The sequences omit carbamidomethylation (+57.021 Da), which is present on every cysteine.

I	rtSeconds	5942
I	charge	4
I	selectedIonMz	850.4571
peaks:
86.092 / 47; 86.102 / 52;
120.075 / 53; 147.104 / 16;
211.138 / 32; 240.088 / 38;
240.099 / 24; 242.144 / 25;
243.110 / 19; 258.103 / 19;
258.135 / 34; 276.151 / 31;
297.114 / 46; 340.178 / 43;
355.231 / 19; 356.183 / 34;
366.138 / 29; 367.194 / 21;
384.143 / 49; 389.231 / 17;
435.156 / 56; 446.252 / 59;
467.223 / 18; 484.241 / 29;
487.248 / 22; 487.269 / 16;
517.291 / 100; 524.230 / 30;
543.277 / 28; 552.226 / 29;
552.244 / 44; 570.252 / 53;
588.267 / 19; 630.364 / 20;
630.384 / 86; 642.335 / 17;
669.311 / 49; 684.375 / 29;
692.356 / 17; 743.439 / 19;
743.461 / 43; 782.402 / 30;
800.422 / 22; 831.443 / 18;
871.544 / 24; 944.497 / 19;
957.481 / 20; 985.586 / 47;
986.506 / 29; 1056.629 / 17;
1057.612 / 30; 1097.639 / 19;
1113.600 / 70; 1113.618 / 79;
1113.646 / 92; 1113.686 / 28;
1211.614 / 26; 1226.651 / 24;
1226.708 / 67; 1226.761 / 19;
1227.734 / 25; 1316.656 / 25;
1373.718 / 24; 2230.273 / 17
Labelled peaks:
276.151  y2
517.291  y5
630.384  y6
743.461  y7
985.586  y9
1113.618  y11
1226.708  y12
588.267  b6
800.422  b8
1316.656  b13
240.099  b2-H2O
297.114  b3-H2O
570.252  b6-H2O
669.311  b7-H2O
782.402  b8-H2O
1211.614  b12-H2O
243.110  int GAN
Sequence: EQGSSVVLDSNISKEPLEFIIGANQIIAGLEK, probability 90%
Formula: C150H248N38O51
Share of listed intensity explained: 35%
Cleavages seen: 10 of 31
Neutral mass: 3397.799 Da

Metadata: Conditions of this sample: organism: Helicobacter pylori. The protease here was trypsin.